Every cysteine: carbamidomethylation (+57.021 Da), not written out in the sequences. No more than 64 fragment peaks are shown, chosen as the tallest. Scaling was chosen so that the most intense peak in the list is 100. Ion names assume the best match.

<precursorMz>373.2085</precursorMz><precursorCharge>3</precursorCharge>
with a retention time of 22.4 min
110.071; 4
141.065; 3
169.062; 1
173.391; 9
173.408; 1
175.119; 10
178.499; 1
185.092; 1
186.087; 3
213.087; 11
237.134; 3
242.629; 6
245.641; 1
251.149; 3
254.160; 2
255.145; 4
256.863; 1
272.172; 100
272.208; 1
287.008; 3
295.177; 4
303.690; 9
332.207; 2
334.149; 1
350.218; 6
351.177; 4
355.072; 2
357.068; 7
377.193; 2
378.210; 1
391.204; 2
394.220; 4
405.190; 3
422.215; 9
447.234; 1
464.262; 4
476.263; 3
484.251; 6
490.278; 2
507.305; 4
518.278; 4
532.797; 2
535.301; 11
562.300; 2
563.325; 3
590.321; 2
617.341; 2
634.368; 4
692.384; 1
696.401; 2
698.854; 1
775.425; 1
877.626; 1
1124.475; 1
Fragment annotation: y1 at 175.119 | y2 at 272.172 | y4 at 484.251 | y4²⁺ at 242.629 | y6 at 696.401 | b2 at 186.087 | b4 at 422.215 | b5 at 535.301 | b6 at 634.368 | y2-H2O at 254.160 | y2-NH3 at 255.145 | b2-NH3 at 169.062 | b4-NH3 at 405.190 | b6-NH3 at 617.341 | a4 at 394.220 | a5 at 507.305 | int(PD-CO) at 185.092 | int(PD) at 213.087 | int(VH) at 237.134 | int(HL) at 251.149 | int(VHL) at 350.218 | int(NVH) at 351.177 | int(NVHL) at 464.262 | imm. H at 110.071
Hits: {"ANVHLVPDPR": "secure, 99%"}
Modifications: none | Formula: C49H80N16O14 | Monoisotopic mass: 1116.6040 Da | Explained intensity: 73% | Bond coverage: 6 of 9 | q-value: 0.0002 | Protein match: DNA integrity scanning protein DisA (disA, A0A0D8FUP1) | Organism: Ferrimicrobium acidiphilum | Neutral mass: 1116.604 Da

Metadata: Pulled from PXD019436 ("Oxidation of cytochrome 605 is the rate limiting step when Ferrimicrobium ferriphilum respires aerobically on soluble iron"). Taxon: Ferrimicrobium acidiphilum DSM 19497. The sample: run type: fraction series; strain: DSM 19497; material: cells; fraction: basic reverse phase fraction 07. Digest: trypsin. MS instrument: Orbitrap Fusion | fragmentation: HCD.